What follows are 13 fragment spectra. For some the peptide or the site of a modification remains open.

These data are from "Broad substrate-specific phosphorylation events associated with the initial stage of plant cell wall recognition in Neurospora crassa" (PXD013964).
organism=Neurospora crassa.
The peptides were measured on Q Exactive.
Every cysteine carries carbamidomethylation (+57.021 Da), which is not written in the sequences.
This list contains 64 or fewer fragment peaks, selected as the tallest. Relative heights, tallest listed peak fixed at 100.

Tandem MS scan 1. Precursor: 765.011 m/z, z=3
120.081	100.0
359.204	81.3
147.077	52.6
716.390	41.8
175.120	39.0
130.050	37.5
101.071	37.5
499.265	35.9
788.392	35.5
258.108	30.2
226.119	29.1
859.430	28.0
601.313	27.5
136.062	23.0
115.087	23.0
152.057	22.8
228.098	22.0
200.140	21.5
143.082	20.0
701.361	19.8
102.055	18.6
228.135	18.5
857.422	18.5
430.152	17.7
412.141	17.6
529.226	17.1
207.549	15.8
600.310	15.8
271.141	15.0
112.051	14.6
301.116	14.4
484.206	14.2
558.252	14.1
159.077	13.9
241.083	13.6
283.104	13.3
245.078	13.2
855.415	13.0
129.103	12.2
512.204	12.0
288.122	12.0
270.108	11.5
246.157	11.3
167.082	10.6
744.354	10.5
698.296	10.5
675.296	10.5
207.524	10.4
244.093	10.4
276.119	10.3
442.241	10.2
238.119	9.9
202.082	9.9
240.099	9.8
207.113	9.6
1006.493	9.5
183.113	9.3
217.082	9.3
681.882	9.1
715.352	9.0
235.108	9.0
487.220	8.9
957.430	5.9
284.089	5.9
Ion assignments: none
Interpretation: no reliable match

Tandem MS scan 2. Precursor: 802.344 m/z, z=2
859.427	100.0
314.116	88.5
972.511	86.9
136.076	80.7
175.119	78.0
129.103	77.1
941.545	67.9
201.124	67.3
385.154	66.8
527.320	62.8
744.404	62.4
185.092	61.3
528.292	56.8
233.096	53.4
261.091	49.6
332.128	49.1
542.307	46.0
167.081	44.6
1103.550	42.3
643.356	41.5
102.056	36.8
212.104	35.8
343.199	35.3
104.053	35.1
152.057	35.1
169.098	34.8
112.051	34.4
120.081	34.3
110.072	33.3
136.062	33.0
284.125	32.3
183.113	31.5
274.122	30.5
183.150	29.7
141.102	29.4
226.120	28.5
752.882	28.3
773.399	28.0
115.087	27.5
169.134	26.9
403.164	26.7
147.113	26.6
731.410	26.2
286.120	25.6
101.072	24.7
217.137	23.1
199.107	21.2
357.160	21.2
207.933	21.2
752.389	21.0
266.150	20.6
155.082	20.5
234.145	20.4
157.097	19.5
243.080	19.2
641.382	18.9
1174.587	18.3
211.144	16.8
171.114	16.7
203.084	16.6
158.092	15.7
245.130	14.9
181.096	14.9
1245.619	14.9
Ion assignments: 175.119 y1, 261.091 b2, 332.128 b3, 403.164 b4, 158.092 y1-NH3, 542.307 y6-H3PO4, 643.356 y7-H3PO4, 744.404 y8-H3PO4, 859.427 y9-H3PO4, 972.511 y10-H3PO4, 1103.550 y11-H3PO4, 1174.587 y12-H3PO4, 1245.619 y13-H3PO4, 243.080 b2-H2O, 314.116 b3-H2O, 385.154 b4-H2O, 102.056 a1, 233.096 a2, 274.122 int(MAA), 104.053 imm. M
Interpretation: EMAAMLDTTGGALS(ph)R - 85%; or EMAAMLDTT(ph)GGALSR - 10%
Localization is not certain.
Modifications: phosphorylation on S14 | Calculated monoisotopic mass: 1602.6783 Da | Share of listed intensity explained: 40% | Order not shown by the fragments: E1-M2, M5-S14

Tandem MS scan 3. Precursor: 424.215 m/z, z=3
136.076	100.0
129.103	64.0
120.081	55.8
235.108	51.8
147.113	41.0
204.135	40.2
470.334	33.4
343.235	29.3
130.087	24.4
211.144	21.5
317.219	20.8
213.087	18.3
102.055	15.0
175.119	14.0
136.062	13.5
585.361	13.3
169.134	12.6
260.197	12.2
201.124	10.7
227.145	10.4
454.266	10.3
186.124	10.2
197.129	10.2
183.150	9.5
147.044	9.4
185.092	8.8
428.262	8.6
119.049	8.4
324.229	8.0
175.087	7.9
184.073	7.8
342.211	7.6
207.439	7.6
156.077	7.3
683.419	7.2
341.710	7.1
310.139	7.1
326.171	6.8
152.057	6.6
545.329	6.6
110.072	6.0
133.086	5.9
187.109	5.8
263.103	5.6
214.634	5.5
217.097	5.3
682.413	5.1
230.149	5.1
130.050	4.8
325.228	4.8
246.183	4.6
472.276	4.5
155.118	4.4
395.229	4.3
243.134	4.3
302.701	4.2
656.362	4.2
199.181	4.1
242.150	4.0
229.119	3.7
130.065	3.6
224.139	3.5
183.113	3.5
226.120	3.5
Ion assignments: 147.113 y1, 204.135 y2, 317.219 y3, 545.329 y5, 230.149 b2, 129.103 y1-H2O, 130.087 y1-NH3, 186.124 y2-H2O, 187.109 y2-NH3, 656.362 y6-H2O, 102.055 imm. E
Interpretation: TKS(ph)SLEDILGK - 50%; or TKSS(ph)LEDILGK - 45%
Localization is not certain.

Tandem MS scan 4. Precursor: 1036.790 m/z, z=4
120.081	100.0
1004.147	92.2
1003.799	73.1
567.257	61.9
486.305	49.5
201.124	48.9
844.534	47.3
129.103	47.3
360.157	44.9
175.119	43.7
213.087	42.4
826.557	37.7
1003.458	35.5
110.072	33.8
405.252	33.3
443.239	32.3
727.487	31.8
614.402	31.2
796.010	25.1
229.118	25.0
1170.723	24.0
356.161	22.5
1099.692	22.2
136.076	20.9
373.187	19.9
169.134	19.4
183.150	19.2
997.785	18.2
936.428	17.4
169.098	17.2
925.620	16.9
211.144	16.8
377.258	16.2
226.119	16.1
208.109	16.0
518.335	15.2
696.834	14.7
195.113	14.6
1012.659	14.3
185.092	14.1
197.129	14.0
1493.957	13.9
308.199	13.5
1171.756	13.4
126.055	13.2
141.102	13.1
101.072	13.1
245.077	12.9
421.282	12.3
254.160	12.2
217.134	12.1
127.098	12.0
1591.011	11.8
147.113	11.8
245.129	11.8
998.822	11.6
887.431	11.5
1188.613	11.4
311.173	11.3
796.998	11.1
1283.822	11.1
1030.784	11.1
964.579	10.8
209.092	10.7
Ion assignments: none
Interpretation: no reliable match

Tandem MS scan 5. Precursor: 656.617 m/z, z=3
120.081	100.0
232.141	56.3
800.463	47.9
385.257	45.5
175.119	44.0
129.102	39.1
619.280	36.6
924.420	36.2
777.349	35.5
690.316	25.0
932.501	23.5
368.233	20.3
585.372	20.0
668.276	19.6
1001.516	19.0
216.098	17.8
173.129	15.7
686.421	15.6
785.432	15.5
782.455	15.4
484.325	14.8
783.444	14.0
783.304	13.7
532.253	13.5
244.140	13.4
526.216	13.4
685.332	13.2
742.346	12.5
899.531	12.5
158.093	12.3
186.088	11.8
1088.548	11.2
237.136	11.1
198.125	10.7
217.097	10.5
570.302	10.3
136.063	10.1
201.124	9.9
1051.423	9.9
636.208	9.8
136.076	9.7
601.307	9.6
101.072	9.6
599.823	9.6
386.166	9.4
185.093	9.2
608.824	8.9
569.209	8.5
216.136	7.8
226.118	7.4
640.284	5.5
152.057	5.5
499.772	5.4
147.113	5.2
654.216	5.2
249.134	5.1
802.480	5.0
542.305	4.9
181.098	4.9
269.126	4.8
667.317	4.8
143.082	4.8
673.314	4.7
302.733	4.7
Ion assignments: 175.119 y1, 232.141 y2, 532.253 y5, 619.280 y6, 690.316 y7, 777.349 y8, 924.420 y9, 216.098 b2, 158.093 y1-NH3, 386.166 b4-H3PO4, 654.216 b6-H2O, 673.314 b7-H3PO4, 101.072 imm. Q, 120.081 imm. F
Interpretation: SQS(ph)TSTVSSVFSASNADGR - 25%; or SQSTSTVS(ph)SVFSASNADGR - 25%; or SQST(ph)STVSSVFSASNADGR - 15%; or SQSTSTVSS(ph)VFSASNADGR - 15%
Localization is not certain.

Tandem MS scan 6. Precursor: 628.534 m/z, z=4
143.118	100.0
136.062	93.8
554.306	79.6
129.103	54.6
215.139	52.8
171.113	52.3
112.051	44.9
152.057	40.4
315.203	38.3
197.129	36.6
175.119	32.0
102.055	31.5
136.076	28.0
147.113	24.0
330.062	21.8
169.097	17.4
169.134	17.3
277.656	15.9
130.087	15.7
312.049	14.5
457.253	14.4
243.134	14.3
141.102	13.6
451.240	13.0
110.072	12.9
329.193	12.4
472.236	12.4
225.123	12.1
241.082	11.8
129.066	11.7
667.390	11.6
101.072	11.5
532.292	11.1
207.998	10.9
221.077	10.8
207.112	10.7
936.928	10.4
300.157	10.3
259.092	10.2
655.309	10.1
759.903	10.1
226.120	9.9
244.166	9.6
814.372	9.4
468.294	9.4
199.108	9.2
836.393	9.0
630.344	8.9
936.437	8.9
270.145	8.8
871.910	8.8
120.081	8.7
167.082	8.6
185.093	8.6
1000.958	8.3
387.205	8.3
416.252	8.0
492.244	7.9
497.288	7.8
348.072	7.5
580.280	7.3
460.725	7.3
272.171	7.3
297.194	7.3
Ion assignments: none
Interpretation: none found

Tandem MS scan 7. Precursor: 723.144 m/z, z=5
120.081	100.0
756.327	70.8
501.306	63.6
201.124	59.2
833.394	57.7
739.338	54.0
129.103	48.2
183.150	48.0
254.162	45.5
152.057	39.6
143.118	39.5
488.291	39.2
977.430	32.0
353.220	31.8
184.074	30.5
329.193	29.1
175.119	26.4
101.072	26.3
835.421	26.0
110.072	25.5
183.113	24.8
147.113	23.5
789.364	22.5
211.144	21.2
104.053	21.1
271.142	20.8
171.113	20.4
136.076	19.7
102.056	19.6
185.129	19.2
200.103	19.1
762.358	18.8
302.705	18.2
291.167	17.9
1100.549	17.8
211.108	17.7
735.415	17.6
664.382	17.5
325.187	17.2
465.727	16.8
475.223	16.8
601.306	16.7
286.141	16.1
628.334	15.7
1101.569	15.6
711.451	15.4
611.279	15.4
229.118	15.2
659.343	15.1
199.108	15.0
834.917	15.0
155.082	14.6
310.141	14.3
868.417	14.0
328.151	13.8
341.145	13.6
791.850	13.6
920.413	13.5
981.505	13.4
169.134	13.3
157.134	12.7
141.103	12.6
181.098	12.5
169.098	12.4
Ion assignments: none
Interpretation: unidentified

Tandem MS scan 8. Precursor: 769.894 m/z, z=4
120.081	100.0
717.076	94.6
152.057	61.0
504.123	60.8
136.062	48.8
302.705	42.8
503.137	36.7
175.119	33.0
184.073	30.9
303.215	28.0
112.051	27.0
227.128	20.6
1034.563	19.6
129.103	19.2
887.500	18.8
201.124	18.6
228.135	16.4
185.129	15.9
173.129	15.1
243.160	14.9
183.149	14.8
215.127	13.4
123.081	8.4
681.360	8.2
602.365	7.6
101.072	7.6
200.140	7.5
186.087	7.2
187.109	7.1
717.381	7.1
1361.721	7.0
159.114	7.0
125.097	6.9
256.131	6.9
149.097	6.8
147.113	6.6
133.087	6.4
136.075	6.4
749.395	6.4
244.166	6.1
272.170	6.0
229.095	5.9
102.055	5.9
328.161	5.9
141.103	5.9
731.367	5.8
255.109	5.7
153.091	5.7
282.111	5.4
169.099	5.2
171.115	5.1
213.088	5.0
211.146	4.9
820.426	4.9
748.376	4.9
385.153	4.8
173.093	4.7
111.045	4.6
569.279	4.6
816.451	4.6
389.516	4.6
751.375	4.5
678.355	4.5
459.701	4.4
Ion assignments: none
Interpretation: unidentified

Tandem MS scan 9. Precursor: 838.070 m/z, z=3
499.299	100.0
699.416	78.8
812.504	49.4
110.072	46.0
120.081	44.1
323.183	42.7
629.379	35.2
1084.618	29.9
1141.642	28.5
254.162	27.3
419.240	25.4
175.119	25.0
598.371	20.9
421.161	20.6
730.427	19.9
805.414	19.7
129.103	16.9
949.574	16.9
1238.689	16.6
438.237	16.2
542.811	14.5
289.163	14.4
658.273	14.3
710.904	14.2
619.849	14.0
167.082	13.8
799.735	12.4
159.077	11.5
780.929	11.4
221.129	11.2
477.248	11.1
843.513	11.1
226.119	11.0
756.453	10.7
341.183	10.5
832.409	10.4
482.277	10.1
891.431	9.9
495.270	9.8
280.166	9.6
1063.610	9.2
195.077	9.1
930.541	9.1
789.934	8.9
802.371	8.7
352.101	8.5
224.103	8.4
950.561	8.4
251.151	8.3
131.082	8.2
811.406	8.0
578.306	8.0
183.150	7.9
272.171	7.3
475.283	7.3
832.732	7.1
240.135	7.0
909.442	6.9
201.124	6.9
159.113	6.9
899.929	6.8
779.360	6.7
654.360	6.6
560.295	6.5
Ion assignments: 175.119 y1, 289.163 y3, 499.299 y5, 598.371 y6, 699.416 y7, 812.504 y8, 475.283 y9^2, 1063.610 y10, 254.162 b2, 421.161 b3, 482.277 y5-NH3, 811.406 y16-NH3^2, 323.183 b3-H3PO4, 578.306 b6-H3PO4, 658.273 b6-H2O, 891.431 b9-H3PO4, 805.414 precursor-H3PO4^3, 131.082 int(AS-CO), 159.077 int(AS), 201.124 int(TV), 251.151 int(HL), 110.072 imm. H
Interpretation: PRS(ph)PASPTDASSNTNHLTVPIGGR - 85%; or PRSPAS(ph)PTDASSNTNHLTVPIGGR - 5%
Localization is not certain.
Modifications: phosphorylation on S3 | Calculated monoisotopic mass: 2511.1867 Da | Share of listed intensity explained: 50% | Order not shown by the fragments: P1-R2, P4-T14, P20-I21

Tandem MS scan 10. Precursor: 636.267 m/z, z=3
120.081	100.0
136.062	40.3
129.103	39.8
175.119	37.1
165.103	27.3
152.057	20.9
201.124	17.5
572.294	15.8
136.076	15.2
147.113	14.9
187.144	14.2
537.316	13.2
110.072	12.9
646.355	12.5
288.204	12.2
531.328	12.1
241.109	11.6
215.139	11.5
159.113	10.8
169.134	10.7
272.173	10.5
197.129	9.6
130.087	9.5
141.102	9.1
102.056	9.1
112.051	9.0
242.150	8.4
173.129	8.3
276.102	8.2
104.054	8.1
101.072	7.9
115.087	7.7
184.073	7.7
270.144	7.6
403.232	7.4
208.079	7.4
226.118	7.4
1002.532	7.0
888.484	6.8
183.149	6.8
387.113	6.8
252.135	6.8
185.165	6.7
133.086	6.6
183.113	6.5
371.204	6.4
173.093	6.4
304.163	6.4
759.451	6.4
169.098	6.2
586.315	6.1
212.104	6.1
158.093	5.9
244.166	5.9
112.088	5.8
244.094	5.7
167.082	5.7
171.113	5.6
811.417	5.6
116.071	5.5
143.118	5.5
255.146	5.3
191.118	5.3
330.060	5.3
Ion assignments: 175.119 y1, 304.163 y2, 403.232 y3, 531.328 y4, 646.355 y5, 888.484 y7, 1002.532 y8, 158.093 y1-NH3, 102.056 imm. E, 112.088 imm. R-NH3, 120.081 imm. F
Interpretation: FCDS(ph)SDLNELDKVER - 55%; or FCDSS(ph)DLNELDKVER - 45%
Localization is not certain.

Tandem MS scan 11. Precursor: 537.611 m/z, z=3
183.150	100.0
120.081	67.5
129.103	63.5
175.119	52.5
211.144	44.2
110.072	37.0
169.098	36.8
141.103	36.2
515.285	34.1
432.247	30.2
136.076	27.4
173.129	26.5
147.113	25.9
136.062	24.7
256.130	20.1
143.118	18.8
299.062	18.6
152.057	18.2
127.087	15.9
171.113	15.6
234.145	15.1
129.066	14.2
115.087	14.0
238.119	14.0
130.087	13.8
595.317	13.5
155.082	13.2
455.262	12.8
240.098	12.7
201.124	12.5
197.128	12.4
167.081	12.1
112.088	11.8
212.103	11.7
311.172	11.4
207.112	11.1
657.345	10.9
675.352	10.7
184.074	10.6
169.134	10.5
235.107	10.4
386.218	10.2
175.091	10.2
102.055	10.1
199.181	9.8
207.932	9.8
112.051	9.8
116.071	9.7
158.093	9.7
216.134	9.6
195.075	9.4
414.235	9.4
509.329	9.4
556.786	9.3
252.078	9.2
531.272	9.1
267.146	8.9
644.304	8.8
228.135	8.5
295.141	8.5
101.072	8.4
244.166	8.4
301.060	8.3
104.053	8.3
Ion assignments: none
Interpretation: not identified

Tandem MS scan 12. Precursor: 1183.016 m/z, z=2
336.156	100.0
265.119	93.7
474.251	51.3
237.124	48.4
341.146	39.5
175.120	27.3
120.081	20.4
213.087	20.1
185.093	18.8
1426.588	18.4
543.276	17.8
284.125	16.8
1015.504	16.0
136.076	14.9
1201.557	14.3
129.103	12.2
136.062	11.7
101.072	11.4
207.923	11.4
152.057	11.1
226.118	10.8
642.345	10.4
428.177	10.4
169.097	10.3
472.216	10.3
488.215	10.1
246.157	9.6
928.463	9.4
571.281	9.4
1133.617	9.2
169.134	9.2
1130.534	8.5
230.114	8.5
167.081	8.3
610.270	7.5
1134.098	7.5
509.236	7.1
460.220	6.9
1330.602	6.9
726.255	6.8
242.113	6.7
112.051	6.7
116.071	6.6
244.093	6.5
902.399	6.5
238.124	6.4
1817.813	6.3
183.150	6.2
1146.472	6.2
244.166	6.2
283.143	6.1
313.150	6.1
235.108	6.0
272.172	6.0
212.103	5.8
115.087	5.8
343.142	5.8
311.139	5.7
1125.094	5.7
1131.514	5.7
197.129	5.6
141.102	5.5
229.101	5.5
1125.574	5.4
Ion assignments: none
Interpretation: none found

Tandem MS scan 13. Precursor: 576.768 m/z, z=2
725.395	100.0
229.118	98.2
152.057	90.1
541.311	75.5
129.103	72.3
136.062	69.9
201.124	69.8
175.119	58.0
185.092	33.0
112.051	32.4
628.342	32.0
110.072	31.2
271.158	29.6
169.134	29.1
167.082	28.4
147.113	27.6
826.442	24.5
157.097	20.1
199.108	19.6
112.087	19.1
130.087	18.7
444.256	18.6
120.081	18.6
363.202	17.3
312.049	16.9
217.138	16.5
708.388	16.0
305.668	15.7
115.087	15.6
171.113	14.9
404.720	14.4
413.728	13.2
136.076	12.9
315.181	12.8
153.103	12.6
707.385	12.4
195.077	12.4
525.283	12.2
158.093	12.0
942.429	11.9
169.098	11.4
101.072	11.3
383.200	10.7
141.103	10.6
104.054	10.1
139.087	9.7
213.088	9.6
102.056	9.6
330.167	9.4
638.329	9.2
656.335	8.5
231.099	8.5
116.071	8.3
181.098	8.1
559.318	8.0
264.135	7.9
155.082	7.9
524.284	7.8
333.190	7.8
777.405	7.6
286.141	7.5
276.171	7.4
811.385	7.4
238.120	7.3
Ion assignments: 175.119 y1, 229.118 b2, 330.167 b3, 158.093 y1-NH3, 444.256 y4-H3PO4, 541.311 y5-H3PO4, 271.158 y5-H3PO4^2, 628.342 y6-H3PO4, 725.395 y7-H3PO4, 363.202 y7-H3PO4^2, 826.442 y8-H3PO4, 413.728 y8-H3PO4^2, 201.124 a2, 286.141 int(TPS), 102.056 imm. E, 112.087 imm. R-NH3
Interpretation: VETPSPS(ph)ISR - 50%; or VETPSPSIS(ph)R - 25%; or VETPS(ph)PSISR - 25%
Localization is not certain.